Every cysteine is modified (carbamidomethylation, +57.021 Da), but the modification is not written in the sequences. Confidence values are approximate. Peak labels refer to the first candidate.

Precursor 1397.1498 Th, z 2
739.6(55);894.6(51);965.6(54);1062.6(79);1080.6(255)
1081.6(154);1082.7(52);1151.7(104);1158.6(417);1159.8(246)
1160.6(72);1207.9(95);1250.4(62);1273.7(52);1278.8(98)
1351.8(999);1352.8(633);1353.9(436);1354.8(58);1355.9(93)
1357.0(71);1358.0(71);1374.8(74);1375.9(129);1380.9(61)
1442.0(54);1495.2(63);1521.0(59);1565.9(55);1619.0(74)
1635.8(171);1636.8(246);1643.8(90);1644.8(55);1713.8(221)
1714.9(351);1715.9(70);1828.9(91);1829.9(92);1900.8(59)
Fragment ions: 739.6 [y_6]; 1158.6 [y_10]; 1273.7 [y_11]; 1374.8 [y_12]; 1713.8 [y_16]; 1828.9 [y_17]; 894.6 [b_9]; 965.6 [b_10]; 1080.6 [b_11]; 1151.7 [b_12]; 1635.8 [b_17]; 1062.6 [b_11-H2O]; 1081.6 [b_11+i]; 1159.8 [y_10+i]; 1829.9 [y_17+i]
Top hit: HTGPGILSMAN(+0.98)AGPNTN(+0.98)GSQFFICTAK
Est. probability: 0.85
Alternatives: anything else, probability 0.15
Precursor mass error: -1.7 ppm; Share of listed intensity explained: 34%; Backbone bonds with an ion: 8 of 26; Protein's organism: Mus musculus; Neutral mass: 2792.285 Da; Order taken from the database: H1-M9, G13-N15, G18-F21, F22-K27

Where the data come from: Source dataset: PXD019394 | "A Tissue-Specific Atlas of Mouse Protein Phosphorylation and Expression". The sample is from Mus musculus. Experimental condition: run type: fraction series; material: brain; extract: whole proteome, in-gel tryptic digest; fraction: 11. Protease used: trypsin. Acquisition details: instrument LTQ Orbitrap, fragmentation CID. Fragments were measured at unit resolution, so match them within 0.5 m/z.